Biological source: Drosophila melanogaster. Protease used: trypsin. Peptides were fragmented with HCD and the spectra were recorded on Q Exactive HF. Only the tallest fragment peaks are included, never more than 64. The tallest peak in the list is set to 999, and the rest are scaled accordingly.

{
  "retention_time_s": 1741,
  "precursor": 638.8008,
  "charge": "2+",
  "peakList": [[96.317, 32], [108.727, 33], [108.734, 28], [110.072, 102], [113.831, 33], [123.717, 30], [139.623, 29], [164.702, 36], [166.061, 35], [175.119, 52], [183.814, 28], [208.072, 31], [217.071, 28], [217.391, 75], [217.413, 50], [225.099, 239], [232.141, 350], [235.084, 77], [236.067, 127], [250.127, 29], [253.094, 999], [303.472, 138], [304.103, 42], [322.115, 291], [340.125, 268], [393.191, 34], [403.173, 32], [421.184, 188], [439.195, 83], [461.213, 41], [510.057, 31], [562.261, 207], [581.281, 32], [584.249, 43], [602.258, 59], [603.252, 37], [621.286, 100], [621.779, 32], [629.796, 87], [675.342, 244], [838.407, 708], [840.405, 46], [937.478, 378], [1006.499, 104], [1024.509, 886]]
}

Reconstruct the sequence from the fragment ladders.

The precursor ion (m/z 638.8008, charge 2+) has a neutral mass of 1275.587 Da.

Start at 19.018 (water plus a proton) and follow the y series from the C-terminus:
y1 175.119: +156.101 = R
y2 232.141: +57.022 = G
y4 461.213: +229.072 = maybe D + N; order not shown
y5 562.261: +101.048 = T
y6 675.342: +113.081 = L/I
y7 838.407: +163.065 = Y
y8 937.478: +99.071 = V
y9 1024.509: +87.031 = S
From the final y ion to the full peptide (MH+): 252.09 = maybe D + H; order not shown

Starting from a proton (1.007), the b series reads from the N-terminus:
b2 253.094: +252.087 = maybe D + H; order not shown
b3 340.125: +87.031 = S
b4 439.195: +99.070 = V
b5 602.258: +163.063 = Y

These singly charged ions give only part of the sequence: {252.087}SVYLT{229.072}GR. Leu and Ile weigh the same, so both are written L.

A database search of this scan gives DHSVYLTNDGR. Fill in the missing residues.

DH weighs 252.086, for the gap of 252.087.
ND weighs 229.070, for the gap of 229.072.
Its calculated mass is 1275.584 Da, and the precursor gives 1275.587.

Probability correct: 99%
Peak identities: 110.07 immonium H; 175.12 y1; 225.10 a2; 232.14 y2; 235.08 b2-H2O; 253.09 b2; 322.12 b3-H2O; 340.13 b3; 421.18 b4-H2O; 439.20 b4; 461.21 y4; 562.26 y5; 581.28 y10²⁺; 584.25 b5-H2O; 602.26 b5; 629.80 precursor-H2O²⁺; 675.34 y6; 838.41 y7; 937.48 y8; 1006.50 y9-H2O; 1024.51 y9